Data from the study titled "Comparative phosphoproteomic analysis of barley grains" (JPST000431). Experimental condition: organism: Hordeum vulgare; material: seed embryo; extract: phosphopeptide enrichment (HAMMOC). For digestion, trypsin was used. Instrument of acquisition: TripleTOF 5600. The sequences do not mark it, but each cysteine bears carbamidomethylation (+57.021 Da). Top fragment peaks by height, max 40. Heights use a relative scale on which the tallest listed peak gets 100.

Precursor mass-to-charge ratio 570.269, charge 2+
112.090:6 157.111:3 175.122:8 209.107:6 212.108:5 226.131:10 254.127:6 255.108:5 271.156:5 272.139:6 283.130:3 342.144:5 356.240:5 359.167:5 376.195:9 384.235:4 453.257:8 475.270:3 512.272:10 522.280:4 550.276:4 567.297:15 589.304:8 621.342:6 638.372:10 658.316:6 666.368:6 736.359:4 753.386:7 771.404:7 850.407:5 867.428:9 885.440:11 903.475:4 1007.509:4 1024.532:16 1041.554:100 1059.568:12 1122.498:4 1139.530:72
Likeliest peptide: RNLS[Phospho]NVSNR, 99%
Modifications: phosphorylation on S4 | Theoretical neutral mass: 1138.5244 Da | Share of listed intensity explained: 31% | Bond coverage: 6 of 8 | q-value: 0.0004 | Observed mass: 1138.523 Da | Residues whose order the peaks leave open: R1-N2, S7-N8
What each peak is:
* 175.122 = y1
* 376.195 = y3
* 475.270 = y4
* 589.304 = y5
* 271.156 = b2
* 384.235 = b3
* 157.111 = y1-H2O
* 272.139 = y2-NH3
* 359.167 = y3-NH3
* 658.316 = y6-H3PO4
* 771.404 = y7-H3PO4
* 885.440 = y8-H3PO4
* 254.127 = b2-NH3
* 453.257 = b4-H3PO4
* 567.297 = b5-H3PO4
* 666.368 = b6-H3PO4
* 753.386 = b7-H3PO4
* 867.428 = b8-H3PO4
* 356.240 = a3